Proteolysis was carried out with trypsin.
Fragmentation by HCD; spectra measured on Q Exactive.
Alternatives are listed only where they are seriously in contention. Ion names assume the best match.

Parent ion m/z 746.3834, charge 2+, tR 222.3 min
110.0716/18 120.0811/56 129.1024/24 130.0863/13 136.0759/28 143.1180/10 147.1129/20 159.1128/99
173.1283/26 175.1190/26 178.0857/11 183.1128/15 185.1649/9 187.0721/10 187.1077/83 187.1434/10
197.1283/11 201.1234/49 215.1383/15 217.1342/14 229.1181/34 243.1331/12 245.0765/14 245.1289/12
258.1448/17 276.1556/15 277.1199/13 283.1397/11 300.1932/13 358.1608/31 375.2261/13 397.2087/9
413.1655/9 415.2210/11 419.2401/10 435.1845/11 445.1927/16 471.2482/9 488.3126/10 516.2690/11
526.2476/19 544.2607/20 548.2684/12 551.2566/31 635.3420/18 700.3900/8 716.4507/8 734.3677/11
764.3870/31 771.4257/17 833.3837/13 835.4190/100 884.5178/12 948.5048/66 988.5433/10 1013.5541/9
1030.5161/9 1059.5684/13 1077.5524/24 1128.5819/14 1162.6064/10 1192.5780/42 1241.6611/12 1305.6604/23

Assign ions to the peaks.
y1+ +K (147.1129), y2+ +E (276.1556), y3+ +V (375.2261), y4+ +L (488.3126), y5+ +M[Oxidation] (635.3420), y6+ +E (764.3870), y7+ +A (835.4190), y8+ +L (948.5048), y9+ +E (1077.5524), y10+ +D (1192.5780), y11+ +L (1305.6604), b2+ +SV (187.1077), b3+ +L (300.1932), b4+ +D (415.2210), b5+ +E (544.2607), y1-H2O+ (129.1024), y1-NH3+ (130.0863), y2-H2O+ (258.1448), y6-CH4SO+ (700.3900), y7-CH4SO+ (771.4257), y8-CH4SO+ (884.5178), y9-CH4SO+ (1013.5541), y10-CH4SO+ (1128.5819), y11-CH4SO+ (1241.6611), b4-H2O+ (397.2087), b5-H2O+ (526.2476), a2+ (159.1128), a5+ (516.2690), int LD-CO (201.1234), int EL-CO (215.1383), int LD (229.1181), int EL (243.1331), int DE (245.0765), int LDE (358.1608), int LDEL (471.2482)

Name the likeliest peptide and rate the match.
SVLDELAEM[Oxidation]LVEK [firm, 99%]

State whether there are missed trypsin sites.
Count: 0.

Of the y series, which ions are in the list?
y1, y2, y3, y4, y5, y6, y7, y8, y9, y10 and y11.

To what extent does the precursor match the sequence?
Computed m/z 746.3842, giving -1.0 ppm error.

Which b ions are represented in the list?
b2, b3, b4 and b5.